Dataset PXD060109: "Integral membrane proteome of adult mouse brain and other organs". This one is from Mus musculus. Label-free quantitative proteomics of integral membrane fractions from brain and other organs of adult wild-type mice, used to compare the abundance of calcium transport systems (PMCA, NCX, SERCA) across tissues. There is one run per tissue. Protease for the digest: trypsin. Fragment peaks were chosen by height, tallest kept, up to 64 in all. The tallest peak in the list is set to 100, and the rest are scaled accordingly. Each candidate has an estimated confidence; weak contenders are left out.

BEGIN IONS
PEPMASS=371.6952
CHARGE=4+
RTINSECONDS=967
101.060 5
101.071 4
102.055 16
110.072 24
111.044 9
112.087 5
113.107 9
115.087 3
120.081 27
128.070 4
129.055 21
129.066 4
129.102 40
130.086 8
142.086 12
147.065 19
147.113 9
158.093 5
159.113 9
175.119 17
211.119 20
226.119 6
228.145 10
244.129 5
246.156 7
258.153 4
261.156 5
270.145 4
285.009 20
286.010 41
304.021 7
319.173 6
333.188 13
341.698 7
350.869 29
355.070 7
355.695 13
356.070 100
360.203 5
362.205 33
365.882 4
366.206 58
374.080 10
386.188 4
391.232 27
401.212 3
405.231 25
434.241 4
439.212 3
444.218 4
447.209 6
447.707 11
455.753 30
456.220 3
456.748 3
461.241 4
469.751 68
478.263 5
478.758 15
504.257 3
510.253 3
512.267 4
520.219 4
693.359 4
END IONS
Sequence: KASLTHEQQQSAR (high)
Formula: C60H102N22O22
Matched intensity: 13%
Cleavages seen: 4 of 12
Neutral mass: 1482.752 Da
Stretches of unproven order: K1-Q9
What each peak is: 175.119 is y1, 246.156 is y2, 333.188 is y3, 461.241 is y4, 512.267 is b9^2+, 158.093 is y1-NH3, 228.145 is y2-H2O, 444.218 is y4-NH3, 270.145 is b3-NH3, 101.071 is Q immonium, 102.055 is E immonium, 110.072 is H immonium, 112.087 is R-NH3 immonium